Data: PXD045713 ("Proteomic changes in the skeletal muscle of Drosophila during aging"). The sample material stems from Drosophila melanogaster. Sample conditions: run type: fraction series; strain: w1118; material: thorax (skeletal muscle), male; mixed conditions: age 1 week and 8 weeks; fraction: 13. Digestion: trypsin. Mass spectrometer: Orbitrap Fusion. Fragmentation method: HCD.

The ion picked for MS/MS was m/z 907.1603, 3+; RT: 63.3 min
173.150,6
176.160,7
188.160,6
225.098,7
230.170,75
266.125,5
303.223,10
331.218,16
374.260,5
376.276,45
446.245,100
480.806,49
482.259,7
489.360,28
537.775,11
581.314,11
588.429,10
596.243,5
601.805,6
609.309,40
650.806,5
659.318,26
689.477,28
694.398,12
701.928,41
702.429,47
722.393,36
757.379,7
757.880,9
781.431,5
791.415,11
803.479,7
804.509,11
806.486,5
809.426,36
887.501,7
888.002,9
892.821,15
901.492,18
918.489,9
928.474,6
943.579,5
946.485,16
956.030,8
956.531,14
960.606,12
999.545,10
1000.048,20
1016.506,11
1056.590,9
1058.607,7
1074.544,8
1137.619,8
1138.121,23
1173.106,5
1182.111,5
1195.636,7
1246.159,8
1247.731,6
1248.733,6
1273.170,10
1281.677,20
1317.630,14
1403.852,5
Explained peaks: y1 (376.276); y2 (489.360); y3 (588.429); y4 (689.477); y5 (804.509); y6 (960.606); y6^2 (480.806); y10^2 (701.928); y13^2 (887.501); y14^2 (956.030); y15^2 (999.545); y17^2 (1137.619); b1 (331.218); b2 (446.245); b3 (609.309); b4 (722.393); b5 (809.426); b6 (946.485); b7 (1074.544); b7^2 (537.775); b8^2 (601.805); b9 (1317.630); b9^2 (659.318); y6-NH3 (943.579); y7-NH3 (1058.607); b5-H2O (791.415); b6-H2O (928.474); b9-NH3^2 (650.806); b11-H2O^2 (757.379); a1 (303.223); a3 (581.314); a4 (694.398); a5 (781.431); a6 (918.489); precursor-NH3^3 (901.492); int SH (225.098); int HQ (266.125); intact tag (230.170); y10^2 iso1 (702.429); b11-H2O^2 iso1 (757.880); y13^2 iso1 (888.002); y14^2 iso1 (956.531); y15^2 iso1 (1000.048)
Top hit: (+229.16)-TDYLSHQQDITIDRDTVLK(+229.16) - high, 99%
Modifications: a TMT 6/10/11-plex tag on the N-terminus and a TMT 6/10/11-plex tag on K19
Error: -0.1 ppm
Share of listed intensity explained: 83%
Backbone bonds with an ion: 15 of 18
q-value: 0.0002
Observed mass: 2718.459 Da
Order not shown by the fragments: I10-D13